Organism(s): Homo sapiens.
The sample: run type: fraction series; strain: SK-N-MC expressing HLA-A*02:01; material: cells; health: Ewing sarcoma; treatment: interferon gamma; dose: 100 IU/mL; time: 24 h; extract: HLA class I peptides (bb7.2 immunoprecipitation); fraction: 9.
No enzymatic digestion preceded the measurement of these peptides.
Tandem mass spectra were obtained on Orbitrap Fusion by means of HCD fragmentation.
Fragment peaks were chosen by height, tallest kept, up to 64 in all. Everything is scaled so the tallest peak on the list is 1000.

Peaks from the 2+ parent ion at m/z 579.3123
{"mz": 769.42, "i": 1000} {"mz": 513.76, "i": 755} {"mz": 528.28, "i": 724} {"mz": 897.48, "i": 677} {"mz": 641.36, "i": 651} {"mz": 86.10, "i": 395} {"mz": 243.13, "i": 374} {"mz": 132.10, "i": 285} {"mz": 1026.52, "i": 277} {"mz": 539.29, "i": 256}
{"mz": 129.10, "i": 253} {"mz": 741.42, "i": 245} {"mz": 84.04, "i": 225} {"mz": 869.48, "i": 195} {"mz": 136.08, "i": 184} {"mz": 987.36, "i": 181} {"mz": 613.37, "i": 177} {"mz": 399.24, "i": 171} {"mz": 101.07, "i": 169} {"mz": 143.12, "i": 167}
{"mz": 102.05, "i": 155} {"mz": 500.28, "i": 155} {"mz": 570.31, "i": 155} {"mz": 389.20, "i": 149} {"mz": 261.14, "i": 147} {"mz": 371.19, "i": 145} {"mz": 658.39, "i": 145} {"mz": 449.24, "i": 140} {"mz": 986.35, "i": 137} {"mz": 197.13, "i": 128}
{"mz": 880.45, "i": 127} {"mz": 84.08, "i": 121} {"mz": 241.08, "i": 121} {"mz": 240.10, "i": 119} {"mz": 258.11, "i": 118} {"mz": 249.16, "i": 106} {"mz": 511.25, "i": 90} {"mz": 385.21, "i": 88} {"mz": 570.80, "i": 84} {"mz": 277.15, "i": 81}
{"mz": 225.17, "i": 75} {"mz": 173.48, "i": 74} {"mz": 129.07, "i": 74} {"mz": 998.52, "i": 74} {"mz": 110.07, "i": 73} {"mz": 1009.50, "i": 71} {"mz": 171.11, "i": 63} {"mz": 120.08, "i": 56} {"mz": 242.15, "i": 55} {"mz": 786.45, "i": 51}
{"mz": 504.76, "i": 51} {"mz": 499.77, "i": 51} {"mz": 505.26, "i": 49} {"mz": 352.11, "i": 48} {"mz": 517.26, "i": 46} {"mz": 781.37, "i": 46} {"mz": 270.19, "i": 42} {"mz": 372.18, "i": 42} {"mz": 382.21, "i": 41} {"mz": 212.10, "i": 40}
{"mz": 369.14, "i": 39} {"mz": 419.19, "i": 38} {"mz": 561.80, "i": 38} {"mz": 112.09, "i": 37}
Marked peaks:
ion	m/z
y1 +L	132.10
y2 +E	261.14
y3 +Q	389.20
y4 +Q	517.26
b2 +RL	270.19
b3 +E	399.24
b4 +E	528.28
b5 +L	641.36
b6 +Q	769.42
b6++	385.21
b7 +Q	897.48
b7++	449.24
b8 +E	1026.52
b8++	513.76
y2-H2O	243.13
y3-H2O	371.19
y3-NH3	372.18
b3-NH3	382.21
b4-NH3	511.25
b7-NH3	880.45
b8-NH3	1009.50
b8-H2O++	504.76
b8-NH3++	505.26
a4	500.28
a5	613.37
a6	741.42
a7	869.48
a8	998.52
precursor-H2O++	570.31
precursor-NH3++	570.80
int. QE-H2O	240.10
int. LQ	242.15
int. QE	258.11
imm E-H2O	84.04
imm L/I	86.10
imm Q	101.07
imm E	102.05
imm R-NH3	112.09
Call: RLEELQQEL
Estimated confidence: firm, 99%
Also possible: nothing close
From protein: Leucine-rich repeat-containing protein 45 (LRRC45, Q96CN5)
Location: 550-558
Species: Homo sapiens
Neutral mass: 1156.610 Da